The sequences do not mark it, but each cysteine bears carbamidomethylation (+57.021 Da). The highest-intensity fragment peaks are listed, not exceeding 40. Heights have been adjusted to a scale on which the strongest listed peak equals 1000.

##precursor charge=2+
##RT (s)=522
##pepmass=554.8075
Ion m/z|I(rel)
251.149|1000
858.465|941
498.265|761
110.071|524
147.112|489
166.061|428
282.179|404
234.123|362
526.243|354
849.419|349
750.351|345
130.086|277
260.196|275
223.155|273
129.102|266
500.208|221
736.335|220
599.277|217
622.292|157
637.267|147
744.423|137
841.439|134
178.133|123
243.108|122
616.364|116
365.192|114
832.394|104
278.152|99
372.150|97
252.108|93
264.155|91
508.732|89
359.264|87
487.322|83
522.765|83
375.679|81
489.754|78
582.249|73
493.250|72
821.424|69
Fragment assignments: 147.11 y(1) +K; 260.20 y(2) +I; 359.26 y(3) +V; 487.32 y(4) +Q; 616.36 y(5) +E; 744.42 y(6) +Q; 858.47 y(7) +N; 498.27 y(8)^2+ +H; 251.15 b(2) +LH; 365.19 b(3) +N; 493.25 b(4) +Q; 622.29 b(5) +E; 750.35 b(6) +Q; 375.68 b(6)^2+; 849.42 b(7) +V; 129.10 y(1)-H2O; 130.09 y(1)-NH3; 841.44 y(7)-NH3; 489.75 y(8)-NH3^2+; 832.39 b(7)-NH3; 223.16 a(2); 821.42 a(7); 243.11 int. NQ; 252.11 int. HN; 372.15 int. NQE; 500.21 int. NQEQ; 110.07 H immonium
Likeliest peptide: LHNQEQVIK
ID confidence: very strong
Could also be: none
Modifications: none | Formula: C48H81N15O15 | Explained intensity: 73% | Bond coverage: 8 of 8 | Source protein: CDK5 regulatory subunit-associated protein 2 (CDK5RAP2, Q96SN8) | Location: 472-480 | Taxon: Homo sapiens | Stretches of unproven order: none

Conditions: The analysed material came from Homo sapiens. Sample details: strain: HEK293; material: cells; extract: total proteome; method: SILAC labelling; fraction: 01. The digest was prepared with trypsin. Fragmentation by HCD.